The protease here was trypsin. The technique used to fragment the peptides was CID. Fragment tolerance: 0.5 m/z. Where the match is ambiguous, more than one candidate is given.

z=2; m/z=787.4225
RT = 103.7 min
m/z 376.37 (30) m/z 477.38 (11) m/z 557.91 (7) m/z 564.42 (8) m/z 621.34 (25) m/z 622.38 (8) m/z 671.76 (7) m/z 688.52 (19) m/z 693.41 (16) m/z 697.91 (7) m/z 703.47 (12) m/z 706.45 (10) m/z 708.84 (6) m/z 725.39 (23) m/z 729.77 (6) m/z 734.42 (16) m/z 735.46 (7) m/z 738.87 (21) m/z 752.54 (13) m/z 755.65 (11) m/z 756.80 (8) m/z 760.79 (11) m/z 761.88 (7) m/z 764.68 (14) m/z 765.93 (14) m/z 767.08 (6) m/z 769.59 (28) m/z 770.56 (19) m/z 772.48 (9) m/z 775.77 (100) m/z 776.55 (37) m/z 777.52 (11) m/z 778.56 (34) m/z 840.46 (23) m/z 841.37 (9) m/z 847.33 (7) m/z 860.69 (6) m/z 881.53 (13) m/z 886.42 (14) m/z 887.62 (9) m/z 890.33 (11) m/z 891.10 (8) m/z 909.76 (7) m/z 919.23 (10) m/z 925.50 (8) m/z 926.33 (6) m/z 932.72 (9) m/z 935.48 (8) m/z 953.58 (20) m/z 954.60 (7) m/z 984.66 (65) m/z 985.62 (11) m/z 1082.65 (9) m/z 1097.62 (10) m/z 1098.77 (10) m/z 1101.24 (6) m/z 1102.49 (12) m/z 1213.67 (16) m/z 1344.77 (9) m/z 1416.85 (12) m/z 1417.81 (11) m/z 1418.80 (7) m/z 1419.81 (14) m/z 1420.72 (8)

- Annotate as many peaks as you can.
  - y1 +K(tmt), 376.37
- y2 +T, 477.38
- y4 +SE, 693.41
- y5 +F, 840.46
- y6 +I, 953.58
- y7 +E, 1082.65
- y8 +M, 1213.67
- b3 +(tmt)-MME, 621.34
- b4 +I, 734.42
- b5 +F, 881.53
- b7 +SE, 1097.62
- y6-H2O, 935.48
- a4, 706.45
- prec-H2O^2, 778.56
- b3 M+1, 622.38
- b4 M+1, 735.46
- y5 M+1, 841.37
- y6 M+1, 954.60

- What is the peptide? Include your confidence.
  (tmt)-MMEIFSETK(tmt)
Reliability: 0.99
Runners-up: none

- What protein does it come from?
  Meiotic nuclear division protein 1 homolog (MND1, Q9BWT6), residues 16 to 24.

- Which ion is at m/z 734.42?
  Assignment for m/z 734.42: b4, i.e. the first 4 residues (MMEI), charge 1+.

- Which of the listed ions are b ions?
  b3, b4, b5 and b7.